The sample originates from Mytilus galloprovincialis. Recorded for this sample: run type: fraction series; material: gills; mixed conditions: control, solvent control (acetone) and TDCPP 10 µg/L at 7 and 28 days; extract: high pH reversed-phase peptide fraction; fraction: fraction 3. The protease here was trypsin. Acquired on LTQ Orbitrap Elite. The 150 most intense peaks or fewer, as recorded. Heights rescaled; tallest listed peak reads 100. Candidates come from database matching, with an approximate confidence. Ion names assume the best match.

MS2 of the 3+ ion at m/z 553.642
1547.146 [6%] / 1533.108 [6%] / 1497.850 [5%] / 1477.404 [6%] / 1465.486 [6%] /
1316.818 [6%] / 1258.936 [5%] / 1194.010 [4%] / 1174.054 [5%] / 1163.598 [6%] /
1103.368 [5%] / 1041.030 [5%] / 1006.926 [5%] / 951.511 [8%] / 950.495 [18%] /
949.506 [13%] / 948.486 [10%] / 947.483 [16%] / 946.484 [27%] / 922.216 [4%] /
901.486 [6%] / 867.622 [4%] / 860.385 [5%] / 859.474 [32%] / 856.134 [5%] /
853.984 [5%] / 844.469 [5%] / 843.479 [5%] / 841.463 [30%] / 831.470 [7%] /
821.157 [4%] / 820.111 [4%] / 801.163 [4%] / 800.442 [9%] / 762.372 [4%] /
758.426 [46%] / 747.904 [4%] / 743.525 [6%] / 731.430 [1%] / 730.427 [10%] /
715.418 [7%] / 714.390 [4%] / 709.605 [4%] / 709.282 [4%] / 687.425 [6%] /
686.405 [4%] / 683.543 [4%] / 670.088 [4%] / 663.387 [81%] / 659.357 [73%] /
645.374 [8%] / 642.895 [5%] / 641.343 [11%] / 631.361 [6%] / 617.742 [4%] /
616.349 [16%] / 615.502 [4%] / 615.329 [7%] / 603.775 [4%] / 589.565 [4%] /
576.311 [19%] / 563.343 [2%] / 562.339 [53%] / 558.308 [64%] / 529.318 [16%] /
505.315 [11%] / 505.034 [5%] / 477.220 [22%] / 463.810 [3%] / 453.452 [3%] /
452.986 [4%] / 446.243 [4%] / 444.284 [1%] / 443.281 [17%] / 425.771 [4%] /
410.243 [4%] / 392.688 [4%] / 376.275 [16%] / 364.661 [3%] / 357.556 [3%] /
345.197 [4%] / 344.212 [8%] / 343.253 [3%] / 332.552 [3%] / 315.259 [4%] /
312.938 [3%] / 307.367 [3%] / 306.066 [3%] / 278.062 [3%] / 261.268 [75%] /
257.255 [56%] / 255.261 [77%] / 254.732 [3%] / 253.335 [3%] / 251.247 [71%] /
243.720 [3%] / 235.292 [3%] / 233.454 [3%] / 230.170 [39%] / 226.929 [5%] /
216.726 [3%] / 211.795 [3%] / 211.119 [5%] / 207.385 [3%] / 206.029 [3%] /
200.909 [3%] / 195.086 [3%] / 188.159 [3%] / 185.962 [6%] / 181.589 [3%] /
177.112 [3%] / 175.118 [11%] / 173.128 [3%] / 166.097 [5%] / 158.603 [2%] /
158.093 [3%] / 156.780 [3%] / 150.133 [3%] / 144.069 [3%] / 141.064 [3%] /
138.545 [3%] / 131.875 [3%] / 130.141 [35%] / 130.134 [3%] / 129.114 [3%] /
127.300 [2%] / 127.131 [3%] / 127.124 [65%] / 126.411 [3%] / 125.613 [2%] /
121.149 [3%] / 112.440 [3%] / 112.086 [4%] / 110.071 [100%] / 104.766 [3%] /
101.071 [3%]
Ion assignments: 376.275 is y(1), 505.315 is y(2), 562.339 is y(3), 663.387 is y(4), 800.442 is y(5), 901.486 is y(6), 344.212 is b(1), 443.281 is b(2), 558.308 is b(3), 659.357 is b(4), 758.426 is b(5), 859.474 is b(6), 645.374 is y(4)-H2O, 641.343 is b(4)-H2O, 841.463 is b(6)-H2O, 631.361 is a(4), 730.427 is a(5), 110.071 is imm(H), 230.170 is tag ion, 127.124 is tag reporter, 127.131 is tag reporter, 130.134 is tag reporter, 130.141 is tag reporter, 444.284 is b(2) isotope, 563.343 is y(3) isotope, 731.430 is a(5) isotope
Rank 1: (+229.16)-NVDTVTHTGEK(+229.16), probability 99%
Elemental formula: C65[13C]8H121N17[15N]2O24 | Calculated mass: 1657.9041 Da | Intensity explained: 47% | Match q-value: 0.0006 | Protein match: NADH dehydrogenase (Ubiquinone) Fe-S protein 6 (MGAL_10B018221, A0A8B6BV15) | Protein positions: 37-47 | Order not fixed by the main ion series: none